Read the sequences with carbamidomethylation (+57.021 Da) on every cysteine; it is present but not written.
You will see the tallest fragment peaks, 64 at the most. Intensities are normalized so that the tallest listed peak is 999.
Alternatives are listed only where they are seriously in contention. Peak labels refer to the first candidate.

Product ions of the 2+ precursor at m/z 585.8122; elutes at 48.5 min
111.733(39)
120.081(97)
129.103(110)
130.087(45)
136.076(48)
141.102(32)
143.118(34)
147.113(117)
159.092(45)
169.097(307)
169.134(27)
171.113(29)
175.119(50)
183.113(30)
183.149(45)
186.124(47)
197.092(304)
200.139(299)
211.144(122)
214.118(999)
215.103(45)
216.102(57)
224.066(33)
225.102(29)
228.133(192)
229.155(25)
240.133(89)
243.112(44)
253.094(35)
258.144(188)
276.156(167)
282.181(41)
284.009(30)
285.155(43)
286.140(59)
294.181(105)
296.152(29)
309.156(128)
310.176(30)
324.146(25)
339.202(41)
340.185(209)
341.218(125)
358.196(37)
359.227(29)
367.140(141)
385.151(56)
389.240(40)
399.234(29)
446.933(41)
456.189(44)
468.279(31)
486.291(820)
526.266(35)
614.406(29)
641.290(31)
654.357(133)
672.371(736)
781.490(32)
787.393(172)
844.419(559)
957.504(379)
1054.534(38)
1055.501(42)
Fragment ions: y1 +K = 147.113, y2 +E = 276.156, y3 +L = 389.240, y4 +P = 486.291, y5 +W = 672.371, y6 +D = 787.393, y7 +G = 844.419, y8 +L = 957.504, b2 +VN = 214.118, y1-H2O = 129.103, y1-NH3 = 130.087, y2-H2O = 258.144, y4-H2O = 468.279, y5-H2O = 654.357, b2-NH3 = 197.092, b3-NH3 = 310.176, a2 = 186.124, internal LG-CO = 143.118, internal LG = 171.113, internal PL-CO = 183.149, internal NL-CO = 200.139, internal PL = 211.144, internal NL = 228.133, internal NLG = 285.155, internal LGD = 286.140, internal PLE = 340.185, internal GDWP = 456.189, internal WPLE = 526.266, imm. W = 159.092
Candidate: VNLGDWPLEK
Estimated confidence: 99%
Mods: none
Elemental formula: C54H83N13O16
Calculated mass: 1169.6081 Da
Precursor error: +1.5 ppm
Matched intensity: 75%
Backbone bonds with an ion: 8 of 9
From protein: Protein O-glucosyltransferase 2 (POGLUT2, Q6UW63)
Residues: 234-243
Protein's organism: Homo sapiens

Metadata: The sample was taken from Homo sapiens. Fragmentation technique: HCD.